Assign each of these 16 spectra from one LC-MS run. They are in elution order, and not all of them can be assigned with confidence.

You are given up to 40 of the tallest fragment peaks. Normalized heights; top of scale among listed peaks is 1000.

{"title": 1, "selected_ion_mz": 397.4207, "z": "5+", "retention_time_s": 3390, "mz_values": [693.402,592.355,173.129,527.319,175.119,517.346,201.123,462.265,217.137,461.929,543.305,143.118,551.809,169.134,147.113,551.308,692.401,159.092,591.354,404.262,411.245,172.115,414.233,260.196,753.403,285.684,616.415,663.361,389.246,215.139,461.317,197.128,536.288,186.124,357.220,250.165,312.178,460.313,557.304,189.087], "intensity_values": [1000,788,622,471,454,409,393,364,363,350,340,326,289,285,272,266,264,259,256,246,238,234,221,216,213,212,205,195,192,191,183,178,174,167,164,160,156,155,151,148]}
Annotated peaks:
y1	175.119
a2	217.137
y2	312.178
y3	411.245
y11(2+)	663.361
y6	753.403
Putative IDs:
#1 MILEAVGHLHKNDIVHR picked at isotope +1 (prob. 0.85)
Mods: none | Neutral mass: 1982.067 Da (M+1 peak) | Residues the ladder does not order: M1-V6, G7-K11, N12-I14

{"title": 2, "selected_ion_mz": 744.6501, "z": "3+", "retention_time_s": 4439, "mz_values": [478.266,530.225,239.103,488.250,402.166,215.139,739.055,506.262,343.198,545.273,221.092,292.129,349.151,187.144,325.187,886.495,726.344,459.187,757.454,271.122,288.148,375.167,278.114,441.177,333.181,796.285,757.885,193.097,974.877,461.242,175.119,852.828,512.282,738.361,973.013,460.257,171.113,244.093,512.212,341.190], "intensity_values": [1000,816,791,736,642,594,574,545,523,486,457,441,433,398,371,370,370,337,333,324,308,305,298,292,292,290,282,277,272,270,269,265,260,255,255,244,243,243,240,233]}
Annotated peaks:
b2	171.113
y3	341.190
y13(2+)	796.285
y14(2+)	852.828
Putative IDs:
#1 GILNEIEDDC(+57.02)NSHYDDGHK picked at isotope +1 (prob. 0.55)
Neutral mass: 2230.928 Da (M+1 peak)

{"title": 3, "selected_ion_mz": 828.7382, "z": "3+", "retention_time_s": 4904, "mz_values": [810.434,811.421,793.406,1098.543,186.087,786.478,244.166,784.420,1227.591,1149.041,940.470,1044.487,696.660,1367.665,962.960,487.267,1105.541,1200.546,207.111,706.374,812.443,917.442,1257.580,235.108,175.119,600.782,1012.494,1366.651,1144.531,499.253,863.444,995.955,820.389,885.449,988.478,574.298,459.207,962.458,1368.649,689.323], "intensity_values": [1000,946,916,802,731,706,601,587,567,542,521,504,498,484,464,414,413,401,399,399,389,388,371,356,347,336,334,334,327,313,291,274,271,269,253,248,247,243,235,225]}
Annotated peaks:
b2	186.087
y2	244.166
y8	863.444
y17(2+)	962.458
y17(2+) 13C	962.960
y12	1366.651
y12 13C	1367.665
Putative IDs:
#1 NASGEVSELEVTC(+57.02)ELTSSTDKPK picked at isotope +3 (prob. 0.60)
Neutral mass: 2483.193 Da (M+3 peak)

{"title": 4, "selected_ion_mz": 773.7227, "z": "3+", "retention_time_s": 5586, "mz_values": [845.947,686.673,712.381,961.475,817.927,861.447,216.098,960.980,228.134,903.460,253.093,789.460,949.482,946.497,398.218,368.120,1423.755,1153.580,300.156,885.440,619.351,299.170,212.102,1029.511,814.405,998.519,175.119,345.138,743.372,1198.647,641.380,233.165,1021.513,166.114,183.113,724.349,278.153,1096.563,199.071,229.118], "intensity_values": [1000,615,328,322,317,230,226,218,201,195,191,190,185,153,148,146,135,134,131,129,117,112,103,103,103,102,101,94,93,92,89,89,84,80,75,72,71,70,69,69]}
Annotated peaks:
y2(2+)	166.114
y1	175.119
a2	233.165
internal HDD	368.120
b3	398.218
y16(3+)	686.673
y13(2+)	845.947
y14(2+)	903.460
y15(2+)	960.980
y15(2+) 13C	961.475
y16(2+)	1029.511
Putative IDs:
#1 FLHDDPYIQPYVQEIERR picked at isotope +1 (prob. 0.90)
Mods: none | Neutral mass: 2318.146 Da (M+1 peak) | Residues the ladder does not order: F1-L2, P6-E16

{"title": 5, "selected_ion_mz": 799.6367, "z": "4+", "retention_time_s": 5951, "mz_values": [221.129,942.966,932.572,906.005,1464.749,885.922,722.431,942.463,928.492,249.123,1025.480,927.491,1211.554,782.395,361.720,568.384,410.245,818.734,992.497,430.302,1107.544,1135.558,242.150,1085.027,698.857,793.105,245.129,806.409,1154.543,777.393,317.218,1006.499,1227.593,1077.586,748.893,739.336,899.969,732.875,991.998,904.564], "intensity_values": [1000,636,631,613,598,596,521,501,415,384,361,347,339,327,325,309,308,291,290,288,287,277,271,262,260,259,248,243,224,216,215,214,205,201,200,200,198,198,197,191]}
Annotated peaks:
a2	221.129
b2	249.123
y3	317.218
y4	430.302
y13(2+)	698.857
b6	739.336
y23(3+)	818.734
y16(2+)	885.922
y17(2+)	942.463
y17(2+) 13C	942.966
y18(2+)	991.998
y18(2+) 13C	992.497
y20(2+)	1085.027
y21(2+)	1135.558
y23(2+)	1227.593
Putative IDs:
#1 TFQTFNPSTGEVIC(+57.02)DVAEGDKHDVDIAVK picked at isotope +3 (prob. 0.90)
Mods: carbamidomethylation on C14 | Neutral mass: 3194.518 Da (M+3 peak) | Residues the ladder does not order: T1-F2, Q3-N6, P7-S8, G10-E11, C14-V16, A17-D25, A27-K29

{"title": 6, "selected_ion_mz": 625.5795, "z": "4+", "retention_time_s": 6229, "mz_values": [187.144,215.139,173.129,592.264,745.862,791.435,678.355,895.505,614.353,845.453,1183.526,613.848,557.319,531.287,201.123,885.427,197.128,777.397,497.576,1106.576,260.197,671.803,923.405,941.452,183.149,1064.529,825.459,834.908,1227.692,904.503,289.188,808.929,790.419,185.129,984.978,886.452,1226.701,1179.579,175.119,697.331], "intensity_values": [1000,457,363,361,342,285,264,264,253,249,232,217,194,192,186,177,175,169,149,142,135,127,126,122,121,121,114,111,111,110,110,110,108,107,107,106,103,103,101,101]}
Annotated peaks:
y3(2+)	187.144
b2-H2O	197.128
b2	215.139
y2	260.197
y13(2+)	777.397
y6	825.459
y14(2+)	834.908
y15(2+)	885.427
y17(2+)	984.978
y9	1106.576
Putative IDs:
#1 TLITVAQTDGNYLGHSWHEILK picked at isotope +3 (prob. 0.90)
Mods: none | Neutral mass: 2498.289 Da (M+3 peak) | Residues the ladder does not order: T1-L2, I3-V5, A6-Q7, G10-L13, G14-S16, W17-E19, L21-K22

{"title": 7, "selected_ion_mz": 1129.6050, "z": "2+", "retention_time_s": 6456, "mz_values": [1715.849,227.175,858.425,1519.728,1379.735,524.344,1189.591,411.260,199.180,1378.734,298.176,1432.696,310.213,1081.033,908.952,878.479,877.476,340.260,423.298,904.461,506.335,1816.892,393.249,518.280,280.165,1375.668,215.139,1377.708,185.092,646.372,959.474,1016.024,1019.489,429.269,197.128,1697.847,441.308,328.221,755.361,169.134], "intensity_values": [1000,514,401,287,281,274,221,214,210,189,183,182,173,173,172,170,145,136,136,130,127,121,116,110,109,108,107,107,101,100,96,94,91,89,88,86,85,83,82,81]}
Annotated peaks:
internal PV-CO	169.134
internal PV	197.128
a2	199.180
internal LT	215.139
b2	227.175
internal TPV-H2O	280.165
internal TPV	298.176
internal LLT-H2O	310.213
internal LLT	328.221
b3	340.260
b4-H2O	423.298
internal LLTT	429.269
b4	441.308
y4	518.280
b5-H2O	524.344
y5	646.372
y15(2+)	858.425
y7	904.461
y16(2+)	908.952
y17(2+)	959.474
y18(2+)	1016.024
y8	1019.489
y10	1189.591
y11	1375.668
y12	1432.696
y13	1519.728
y15-H2O	1697.847
y15	1715.849
y16	1816.892
Putative IDs:
#1 LLLTTPVSGWGLDEEKLEEK picked at isotope +1 (prob. 0.99)
Mods: none | Neutral mass: 2257.195 Da (M+1 peak) | Residues the ladder does not order: P6-V7, G11-L12, L17-K20

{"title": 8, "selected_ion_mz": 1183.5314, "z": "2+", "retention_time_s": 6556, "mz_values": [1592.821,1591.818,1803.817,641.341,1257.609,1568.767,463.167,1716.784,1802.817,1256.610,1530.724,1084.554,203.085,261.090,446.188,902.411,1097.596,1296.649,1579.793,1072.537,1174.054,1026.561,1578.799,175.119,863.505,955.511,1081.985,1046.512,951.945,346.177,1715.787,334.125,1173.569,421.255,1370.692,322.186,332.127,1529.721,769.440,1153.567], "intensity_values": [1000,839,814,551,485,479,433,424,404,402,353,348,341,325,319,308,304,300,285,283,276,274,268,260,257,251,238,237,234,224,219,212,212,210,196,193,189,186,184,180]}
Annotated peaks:
y1	175.119
b2	203.085
y2	322.186
internal AME	332.127
b3	334.125
y3	421.255
b4	463.167
y5	641.341
y6	769.440
y7	955.511
y8	1084.554
y10	1256.610
y10 13C	1257.609
y12	1529.721
y12 13C	1530.724
y14	1715.787
y14 13C	1716.784
y15	1802.817
y15 13C	1803.817
Putative IDs:
#1 MAMEVSGEC(+57.02)LGDEWKGYVFR picked at isotope +2 (prob. 0.99)
Mods: carbamidomethylation on C9 | Neutral mass: 2365.048 Da (M+2 peak) | Residues the ladder does not order: M1-A2, G7-E8, C9-L10, G11-D12, G16-Y17

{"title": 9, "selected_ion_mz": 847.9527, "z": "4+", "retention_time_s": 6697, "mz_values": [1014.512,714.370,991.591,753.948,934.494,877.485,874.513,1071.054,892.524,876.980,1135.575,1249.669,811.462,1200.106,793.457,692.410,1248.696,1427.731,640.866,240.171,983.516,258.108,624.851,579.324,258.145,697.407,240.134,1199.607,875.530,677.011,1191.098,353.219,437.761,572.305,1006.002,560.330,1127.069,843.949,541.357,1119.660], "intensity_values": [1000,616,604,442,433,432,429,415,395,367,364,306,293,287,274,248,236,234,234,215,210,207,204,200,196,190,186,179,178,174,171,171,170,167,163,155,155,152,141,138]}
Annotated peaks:
b2-H2O	240.134
internal QE	258.108
b2	258.145
b3-H2O	353.219
b8-H2O(2+)	437.761
y4	541.357
b10(2+)	560.330
b5	579.324
b11(2+)	624.851
y10(2+)	640.866
b6	692.410
y11(2+)	697.407
y17(3+)	714.370
y12(2+)	753.948
b7	793.457
y13(2+)	811.462
b8-H2O	874.513
y14(2+)	876.980
y14(2+) 13C	877.485
b8	892.524
y15(2+)	934.494
b9	991.591
y16-NH3(2+)	1006.002
y16(2+)	1014.512
y17(2+)	1071.054
b10	1119.660
y18-NH3(2+)	1127.069
y18(2+)	1135.575
y19-NH3(2+)	1191.098
y19(2+)	1199.607
y19(2+) 13C	1200.106
b11	1248.696
Putative IDs:
#1 (+57.02)-VTLAHLTVVQELC(+57.02)DMDLLKTPEHFPIRR (prob. 0.70)
Neutral mass: 3387.782 Da

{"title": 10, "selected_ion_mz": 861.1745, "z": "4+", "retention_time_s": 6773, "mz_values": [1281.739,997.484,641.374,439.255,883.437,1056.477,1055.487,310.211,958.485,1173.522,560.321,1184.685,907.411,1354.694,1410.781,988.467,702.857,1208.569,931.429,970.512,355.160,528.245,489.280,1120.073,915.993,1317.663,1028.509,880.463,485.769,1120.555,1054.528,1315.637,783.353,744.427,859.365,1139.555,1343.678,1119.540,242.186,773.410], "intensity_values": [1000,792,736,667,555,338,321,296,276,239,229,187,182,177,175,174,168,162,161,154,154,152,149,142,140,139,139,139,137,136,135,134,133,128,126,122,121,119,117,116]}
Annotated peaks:
y9(2+)	485.769
y4	489.280
y5	560.321
y7	744.427
y17(2+)	883.437
b10	988.467
y19(2+)	997.484
b22-NH3(2+)	1119.540
b13-H2O	1315.637
Putative IDs:
#1 IFPGVNSSGEMLTIPMPGHTMGQSPEAIASVQR picked at isotope +2 (prob. 0.60)
Neutral mass: 3440.669 Da (M+2 peak)

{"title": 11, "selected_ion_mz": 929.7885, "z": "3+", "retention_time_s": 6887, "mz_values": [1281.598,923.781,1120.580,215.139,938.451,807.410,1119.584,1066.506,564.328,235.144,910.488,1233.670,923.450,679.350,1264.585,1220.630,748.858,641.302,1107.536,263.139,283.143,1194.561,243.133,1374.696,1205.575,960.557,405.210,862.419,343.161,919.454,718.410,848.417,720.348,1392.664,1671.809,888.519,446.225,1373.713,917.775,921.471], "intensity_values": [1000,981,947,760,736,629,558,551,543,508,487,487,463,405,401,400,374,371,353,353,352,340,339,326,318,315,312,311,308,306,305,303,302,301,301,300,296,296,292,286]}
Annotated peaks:
a2	215.139
b2	243.133
internal IND	343.161
y4	564.328
y10(2+)	641.302
y5	679.350
b6	720.348
y6	807.410
b7	848.417
y15(2+)	919.454
precursor-H2O(3+)	923.450
precursor-NH3(3+)	923.781
y7	938.451
y8	1066.506
y18(2+)	1107.536
y9	1194.561
y10-NH3	1264.585
y10	1281.598
b12	1392.664
Putative IDs:
#1 ELSDKFQTTINDISQQMQDNFKR picked at isotope +1 (prob. 0.99)
Mods: none | Neutral mass: 2786.344 Da (M+1 peak) | Residues the ladder does not order: E1-L2, S3-K5, T9-D12, N20-R23

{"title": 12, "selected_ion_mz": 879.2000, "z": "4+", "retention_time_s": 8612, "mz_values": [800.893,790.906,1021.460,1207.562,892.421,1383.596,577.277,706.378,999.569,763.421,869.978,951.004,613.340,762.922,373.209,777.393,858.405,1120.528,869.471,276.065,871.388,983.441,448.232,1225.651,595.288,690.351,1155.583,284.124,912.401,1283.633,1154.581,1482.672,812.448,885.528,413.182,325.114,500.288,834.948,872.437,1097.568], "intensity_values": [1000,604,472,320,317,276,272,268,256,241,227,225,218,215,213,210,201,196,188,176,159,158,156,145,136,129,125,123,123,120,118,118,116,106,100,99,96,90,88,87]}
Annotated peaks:
internal PEW	413.182
y3	448.232
b9(2+)	500.288
y4	577.277
y10-H2O(2+)	595.288
b11(2+)	613.340
y5	690.351
b12(2+)	706.378
b13(2+)	762.922
b13(2+) 13C	763.421
y6	777.393
b14(2+)	812.448
b15(2+)	869.471
b15(2+) 13C	869.978
b8	885.528
y7	892.421
b16(2+)	951.004
b9	999.569
y8	1021.460
y9	1120.528
y10	1207.562
b11	1225.651
Putative IDs:
#1 AIVHTHLLNPEWLVNYFGSLSVEDSLEC(+57.02)LR picked at isotope +2 (prob. 0.99)
Mods: carbamidomethylation on C28 | Neutral mass: 3512.771 Da (M+2 peak) | Residues the ladder does not order: A1-L8, P10-E11, F17-L20, C28-R30

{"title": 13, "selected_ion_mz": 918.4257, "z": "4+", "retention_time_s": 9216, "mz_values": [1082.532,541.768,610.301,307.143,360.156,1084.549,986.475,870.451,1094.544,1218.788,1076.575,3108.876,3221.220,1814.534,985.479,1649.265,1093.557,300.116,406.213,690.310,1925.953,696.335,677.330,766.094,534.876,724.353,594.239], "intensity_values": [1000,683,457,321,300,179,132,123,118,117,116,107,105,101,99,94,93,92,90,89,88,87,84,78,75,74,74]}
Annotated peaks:
internal DPS	300.116
y2	307.143
internal PDF	360.156
y3	406.213
y9(2+)	541.768
y5	610.301
internal PDFIGF	677.330
y7	870.451
y8	985.479
y8 13C	986.475
y9	1082.532
Putative IDs:
#1 IAMNNYFDVDPSDPEAVKDMFSVPDFIGFVC(+57.02)K picked at isotope +3 (prob. 0.45)
#2 IAMNN(+0.98)YFDVDPSDPEAVKDMFSVPDFIGFVC(+57.02)K picked at isotope +2 (prob. 0.05)
#3 IAMN(+0.98)NYFDVDPSDPEAVKDMFSVPDFIGFVC(+57.02)K picked at isotope +2 (prob. 0.05)
Neutral mass: 3669.674 Da (M+3 peak)

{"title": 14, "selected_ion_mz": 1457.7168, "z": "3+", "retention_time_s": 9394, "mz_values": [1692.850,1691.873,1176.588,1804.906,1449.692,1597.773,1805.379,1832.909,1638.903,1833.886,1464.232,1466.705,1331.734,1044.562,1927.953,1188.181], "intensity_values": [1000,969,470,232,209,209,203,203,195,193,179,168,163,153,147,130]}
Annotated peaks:
b11	1176.588
y11-NH3	1449.692
y11	1466.705
y26(2+)	1597.773
y13	1691.873
Putative IDs:
#1 YGSLNLDGLKDPVTPEAWN(+0.98)EMFSIPKDYWLEELTELR picked at isotope +1 (prob. 0.35)
#2 YGSLNLDGLKDPVTPEAWNEMFSIPKDYWLEELTELR picked at isotope +2 (prob. 0.20)
Neutral mass: 4370.129 Da (M+1 peak)

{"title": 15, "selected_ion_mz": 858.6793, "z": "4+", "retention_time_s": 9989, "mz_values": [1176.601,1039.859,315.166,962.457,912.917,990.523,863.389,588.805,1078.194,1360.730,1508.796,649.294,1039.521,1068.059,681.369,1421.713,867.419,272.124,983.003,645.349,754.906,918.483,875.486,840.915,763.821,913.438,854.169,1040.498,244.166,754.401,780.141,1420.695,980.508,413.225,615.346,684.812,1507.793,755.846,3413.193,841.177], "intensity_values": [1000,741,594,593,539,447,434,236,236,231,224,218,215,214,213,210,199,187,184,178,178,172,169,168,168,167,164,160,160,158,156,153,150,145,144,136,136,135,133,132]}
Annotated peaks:
y2	244.166
b3	315.166
y9(2+)	588.805
y5	615.346
y10(2+)	645.349
b11(2+)	649.294
b12(2+)	684.812
y12(2+)	754.401
y12(2+) 13C	754.906
precursor-NH3(4+)	854.169
b15(2+)	863.389
b16(2+)	912.917
b17(2+)	962.457
y8	990.523
y26(3+)	1039.521
y26(3+) 13C	1039.859
y9	1176.601
y11	1360.730
y12	1507.793
y12 13C	1508.796
Putative IDs:
#1 AKDPQESEFHQAVEEVVFAIWDFLKENPK picked at isotope +1 (prob. 0.90)
Mods: none | Neutral mass: 3430.688 Da (M+1 peak) | Residues the ladder does not order: A1-D3, P4-Q11, V13-E15, D22-L24, K25-N27, P28-K29

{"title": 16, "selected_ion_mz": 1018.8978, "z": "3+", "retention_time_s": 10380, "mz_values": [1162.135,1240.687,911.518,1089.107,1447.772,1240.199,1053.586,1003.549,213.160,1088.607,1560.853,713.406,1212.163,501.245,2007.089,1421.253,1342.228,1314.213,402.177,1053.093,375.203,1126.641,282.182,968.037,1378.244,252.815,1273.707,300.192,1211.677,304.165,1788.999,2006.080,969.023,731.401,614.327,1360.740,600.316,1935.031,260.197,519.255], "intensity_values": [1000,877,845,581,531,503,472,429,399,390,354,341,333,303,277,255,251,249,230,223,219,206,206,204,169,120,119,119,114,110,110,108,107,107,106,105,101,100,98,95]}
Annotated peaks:
b2	213.160
y2	260.197
b3-H2O	282.182
b3	300.192
internal FGV	304.165
internal FNI	375.203
b7-H2O	614.327
y6	713.406
b8	731.401
y8	911.518
y17(2+)	968.037
y18(2+)	1003.549
y19(2+)	1053.093
y20(2+)	1088.607
y20(2+) 13C	1089.107
y10	1126.641
y21(2+)	1162.135
y22(2+)	1211.677
y23(2+)	1240.199
y11	1273.707
y25(2+)	1342.228
y12	1360.740
y27(2+)	1421.253
y13	1447.772
y14	1560.853
y17	1935.031
y18	2006.080
y18 13C	2007.089
Putative IDs:
#1 VLSAGFGVFAVAFNIISSFSKPTPNEILK picked at isotope +1 (prob. 0.99)
Mods: none | Neutral mass: 3053.672 Da (M+1 peak) | Residues the ladder does not order: V1-L2, G5-F6, F13-I15, S20-K21, P22-T23, P24-I27, L28-K29

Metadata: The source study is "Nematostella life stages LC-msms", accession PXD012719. organism=Nematostella vectensis. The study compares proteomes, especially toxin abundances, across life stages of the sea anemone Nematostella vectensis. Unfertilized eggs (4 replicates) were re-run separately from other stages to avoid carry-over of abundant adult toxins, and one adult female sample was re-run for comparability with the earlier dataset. Cleaved with trypsin. MS instrument: Q Exactive | fragmentation: HCD.